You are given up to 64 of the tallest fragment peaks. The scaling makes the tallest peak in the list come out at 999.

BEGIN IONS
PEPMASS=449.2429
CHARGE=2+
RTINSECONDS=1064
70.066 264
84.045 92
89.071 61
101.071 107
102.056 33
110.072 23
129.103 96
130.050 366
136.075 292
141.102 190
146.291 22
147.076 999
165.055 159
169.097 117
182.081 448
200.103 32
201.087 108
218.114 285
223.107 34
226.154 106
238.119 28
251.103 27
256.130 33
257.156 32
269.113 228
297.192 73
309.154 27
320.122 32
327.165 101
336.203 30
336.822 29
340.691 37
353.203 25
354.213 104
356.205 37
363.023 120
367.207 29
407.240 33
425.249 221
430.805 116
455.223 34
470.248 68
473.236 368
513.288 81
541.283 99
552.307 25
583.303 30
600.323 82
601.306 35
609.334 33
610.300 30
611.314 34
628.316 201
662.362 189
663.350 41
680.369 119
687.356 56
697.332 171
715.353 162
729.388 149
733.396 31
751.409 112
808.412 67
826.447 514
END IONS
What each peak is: y1 = 147.08 | y5 = 473.24 | y1-NH3 = 130.05 | y2 = 218.11 | imm P = 70.07 | b4 = 425.25 | a2 = 141.10 | b7-H2O = 662.36 | y7 = 729.39 | b7 = 680.37 | b2 = 169.10 | b8 = 751.41 | y2-NH3 = 201.09 | imm Q = 101.07 | internal-APSA = 327.17 | imm Q-NH3 = 84.05 | b3 = 297.19 | b7-NH3 = 663.35 | b7^2+ = 340.69 | y5-H2O = 455.22 | internal-APS = 256.13 | b4-H2O = 407.24 | y2-H2O = 200.10 | b8-H2O = 733.40 | b8-H2O^2+ = 367.21 | internal-APS-H2O = 238.12
Suggested sequence: PAKQAPSAQ
Assignment confidence: 95%
Mods: none
Chemical formula: C38H64N12O13
Mass error: -0.4 ppm
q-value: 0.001
Protein's organism: Homo sapiens

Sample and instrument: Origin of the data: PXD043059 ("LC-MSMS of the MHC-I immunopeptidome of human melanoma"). Origin (species): Homo sapiens. Recorded for this sample: extract: MHC class I immunoprecipitated peptides. The workflow contained no protease digestion step. What were the spectra measured on? orbitrap.